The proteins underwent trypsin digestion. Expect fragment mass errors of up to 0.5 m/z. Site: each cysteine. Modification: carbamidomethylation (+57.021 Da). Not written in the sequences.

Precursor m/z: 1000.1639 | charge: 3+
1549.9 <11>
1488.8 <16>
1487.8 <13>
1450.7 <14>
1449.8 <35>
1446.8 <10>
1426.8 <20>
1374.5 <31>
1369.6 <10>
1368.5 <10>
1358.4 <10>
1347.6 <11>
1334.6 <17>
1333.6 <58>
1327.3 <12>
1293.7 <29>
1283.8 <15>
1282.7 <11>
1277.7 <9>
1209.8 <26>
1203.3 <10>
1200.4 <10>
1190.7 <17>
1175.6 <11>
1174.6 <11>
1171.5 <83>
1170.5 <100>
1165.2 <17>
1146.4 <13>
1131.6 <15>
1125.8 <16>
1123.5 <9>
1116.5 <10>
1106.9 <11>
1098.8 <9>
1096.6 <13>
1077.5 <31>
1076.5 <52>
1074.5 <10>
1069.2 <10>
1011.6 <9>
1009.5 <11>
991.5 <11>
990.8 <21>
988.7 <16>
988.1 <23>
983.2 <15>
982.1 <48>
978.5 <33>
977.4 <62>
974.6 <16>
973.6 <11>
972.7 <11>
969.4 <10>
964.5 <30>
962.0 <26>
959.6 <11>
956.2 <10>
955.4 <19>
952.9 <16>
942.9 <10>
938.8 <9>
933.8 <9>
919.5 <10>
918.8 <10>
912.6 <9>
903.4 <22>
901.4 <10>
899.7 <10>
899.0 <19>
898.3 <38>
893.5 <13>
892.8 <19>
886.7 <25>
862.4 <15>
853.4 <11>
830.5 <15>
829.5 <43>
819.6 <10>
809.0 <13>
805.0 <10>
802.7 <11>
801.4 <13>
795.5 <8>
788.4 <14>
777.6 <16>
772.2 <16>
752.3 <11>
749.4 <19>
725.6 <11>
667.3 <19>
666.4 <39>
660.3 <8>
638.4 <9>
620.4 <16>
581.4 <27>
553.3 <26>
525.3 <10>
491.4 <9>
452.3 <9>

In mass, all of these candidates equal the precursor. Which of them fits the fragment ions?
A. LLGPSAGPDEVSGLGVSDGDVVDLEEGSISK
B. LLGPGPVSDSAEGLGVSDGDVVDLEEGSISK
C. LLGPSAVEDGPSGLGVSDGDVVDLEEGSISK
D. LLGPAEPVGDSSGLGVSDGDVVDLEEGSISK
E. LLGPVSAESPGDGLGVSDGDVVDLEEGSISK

Best fit: D
Per candidate, the matched b and y ions number 16 for A, 15 for B, 18 for C, 20 for D and 17 for E.

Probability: 99%
Fragment ions: 491.4: y5; 620.4: y6; 749.4: y7; 862.4: y8; 977.4: y9; 1076.5: y10; 1175.6: y11; 853.4: y17(2+); 938.8: y19(2+); 982.1: y20(2+); 1209.8: y25(2+); 1358.4: y28(2+); 452.3: b5; 581.4: b6; 1293.7: b14; 1449.8: b16; 725.6: b16(2+); 912.6: b20(2+); 962.0: b21(2+); 1011.6: b22(2+); 1069.2: b23(2+); 1125.8: b24(2+); 1426.8: b30(2+); 1374.5: b29-H2O(2+); 978.5: y9 iso1; 1077.5: y10 iso1; 1450.7: b16 iso1